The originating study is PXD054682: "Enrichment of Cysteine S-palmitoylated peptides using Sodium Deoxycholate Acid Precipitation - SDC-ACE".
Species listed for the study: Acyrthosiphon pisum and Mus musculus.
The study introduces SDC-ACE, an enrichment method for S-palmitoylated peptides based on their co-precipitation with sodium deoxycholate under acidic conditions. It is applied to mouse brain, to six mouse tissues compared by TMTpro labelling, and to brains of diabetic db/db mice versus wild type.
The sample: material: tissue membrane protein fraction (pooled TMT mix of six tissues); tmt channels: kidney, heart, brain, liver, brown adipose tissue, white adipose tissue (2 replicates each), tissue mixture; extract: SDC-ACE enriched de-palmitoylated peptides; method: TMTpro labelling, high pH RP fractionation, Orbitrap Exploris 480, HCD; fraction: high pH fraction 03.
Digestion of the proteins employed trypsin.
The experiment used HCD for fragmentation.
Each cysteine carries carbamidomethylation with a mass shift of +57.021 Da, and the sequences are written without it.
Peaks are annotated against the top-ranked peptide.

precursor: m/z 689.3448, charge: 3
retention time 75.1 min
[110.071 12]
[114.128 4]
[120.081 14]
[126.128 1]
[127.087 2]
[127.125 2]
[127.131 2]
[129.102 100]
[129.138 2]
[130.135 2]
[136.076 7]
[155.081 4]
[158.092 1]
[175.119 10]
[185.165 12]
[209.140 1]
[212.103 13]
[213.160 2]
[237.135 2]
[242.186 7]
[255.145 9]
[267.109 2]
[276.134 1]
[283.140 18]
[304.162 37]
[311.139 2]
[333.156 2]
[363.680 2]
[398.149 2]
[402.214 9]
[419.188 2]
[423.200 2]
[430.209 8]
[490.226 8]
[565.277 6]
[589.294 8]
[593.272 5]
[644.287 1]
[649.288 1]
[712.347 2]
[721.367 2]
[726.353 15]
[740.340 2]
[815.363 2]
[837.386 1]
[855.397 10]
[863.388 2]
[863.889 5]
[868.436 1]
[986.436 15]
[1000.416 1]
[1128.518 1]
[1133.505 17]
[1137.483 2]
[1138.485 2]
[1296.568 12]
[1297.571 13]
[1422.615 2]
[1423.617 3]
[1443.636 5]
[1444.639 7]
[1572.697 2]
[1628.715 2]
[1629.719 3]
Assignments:
* 175.119 = y1
* 304.162 = y2
* 419.188 = y3
* 490.226 = y4
* 589.294 = y5
* 726.353 = y6
* 363.680 = y6^2
* 855.397 = y7
* 986.436 = y8
* 1133.505 = y9
* 1296.568 = y10
* 1443.636 = y11
* 1628.715 = y14
* 863.388 = y15^2
* 213.160 = b2
* 158.092 = y1-17
* 837.386 = y7-18
* 185.165 = a2
* 127.087 = int. PG-28
* 155.081 = int. PG
* 209.140 = int. HV-28
* 212.103 = int. PGG
* 237.135 = int. HV
* 242.186 = int. LK
* 267.109 = int. EH
* 276.134 = int. GAF
* 283.140 = int. PGGA
* 311.139 = int. FY
* 333.156 = int. GGAF
* 398.149 = int. MEH
* 423.200 = int. HVAD
* 430.209 = int. PGGAF
* 593.272 = int. PGGAFY
* 110.071 = immonium H
* 120.081 = immonium F
* 136.076 = immonium Y
* 1297.571 = y10 M+1
* 1444.639 = y11 M+1
* 1629.719 = y14 M+1
Match: VLKPGGAFYFMEHVADER
Confidence: secure
Theoretical neutral mass: 2065.0091 Da | Mass error: +1.7 ppm | Backbone bonds with an ion: 14 of 17 | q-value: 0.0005 | Protein match: UbiE1 (Tmt1a, Q1XG79) | Species: Mus musculus | Neutral mass: 2065.013 Da | Residues whose order the peaks leave open: V1-L2, G5-A7